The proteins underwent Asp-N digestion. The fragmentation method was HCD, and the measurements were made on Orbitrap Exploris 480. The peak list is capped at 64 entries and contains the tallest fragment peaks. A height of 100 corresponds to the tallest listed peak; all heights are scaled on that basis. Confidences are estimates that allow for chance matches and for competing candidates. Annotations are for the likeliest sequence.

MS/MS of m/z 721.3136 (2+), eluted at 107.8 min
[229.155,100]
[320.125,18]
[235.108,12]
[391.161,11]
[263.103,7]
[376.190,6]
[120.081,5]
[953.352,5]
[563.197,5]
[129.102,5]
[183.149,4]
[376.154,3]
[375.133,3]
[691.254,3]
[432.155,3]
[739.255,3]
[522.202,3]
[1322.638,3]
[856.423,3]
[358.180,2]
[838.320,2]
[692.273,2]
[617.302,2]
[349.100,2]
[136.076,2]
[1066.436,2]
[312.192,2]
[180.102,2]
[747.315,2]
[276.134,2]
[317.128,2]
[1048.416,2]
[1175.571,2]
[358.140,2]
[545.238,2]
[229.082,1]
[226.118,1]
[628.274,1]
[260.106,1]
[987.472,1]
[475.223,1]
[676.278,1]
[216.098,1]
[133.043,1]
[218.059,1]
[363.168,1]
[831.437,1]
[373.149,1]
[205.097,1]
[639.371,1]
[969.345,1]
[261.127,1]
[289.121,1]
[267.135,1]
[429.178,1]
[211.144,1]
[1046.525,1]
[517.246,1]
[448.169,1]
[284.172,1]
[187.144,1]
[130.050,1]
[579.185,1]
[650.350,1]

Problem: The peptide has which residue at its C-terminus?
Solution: It is leucine or isoleucine (L/I).

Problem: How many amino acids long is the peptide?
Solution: It contains 13 residues.

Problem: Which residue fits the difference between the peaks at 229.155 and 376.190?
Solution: The residue mass of methionine (M) with oxidation is 147.035, which matches the gap of 147.035.

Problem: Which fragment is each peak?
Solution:
y2: 229.155
b3: 320.125
a2: 235.108
b4: 391.161
b2: 263.103
y3: 376.190
imm. F: 120.081
b9: 953.352
internal-DIM[+15.9949]: 376.154
internal-C[+57.0215]VD: 375.133
internal-GC[+57.0215]VD: 432.155
b7: 739.255
b5: 522.202
y8-CH4SO: 856.423
y3-H2O: 358.180
b8: 838.320
internal-MGC[+57.0215]: 349.100
b10: 1066.436
y3-CH4SO: 312.192
internal-FGA: 276.134
internal-GC[+57.0215]V: 317.128
b10-H2O: 1048.416
internal-C[+57.0215]V: 260.106
internal-VDIM[+15.9949]: 475.223
imm. C(cam): 133.043
internal-GC[+57.0215]: 218.059
a4: 363.168
b4-H2O: 373.149
internal-FG: 205.097
y6-CH4SO: 639.371
internal-IM[+15.9949]: 261.127
y2-H2O: 211.144
internal-MGC[+57.0215]V: 448.169

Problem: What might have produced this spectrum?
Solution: DFGAMGC[+57.0215]VDIM[+15.9949]PL
Reliability: very high, 99%

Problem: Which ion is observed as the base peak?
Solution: The peak at m/z 229.155 is the ion y2, which here means the last 2 residues (PL), charge 1+.

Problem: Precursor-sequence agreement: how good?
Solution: Referenced to the computed m/z of 721.3116, the error is +2.7 ppm.

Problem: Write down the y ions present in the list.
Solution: y2 and y3.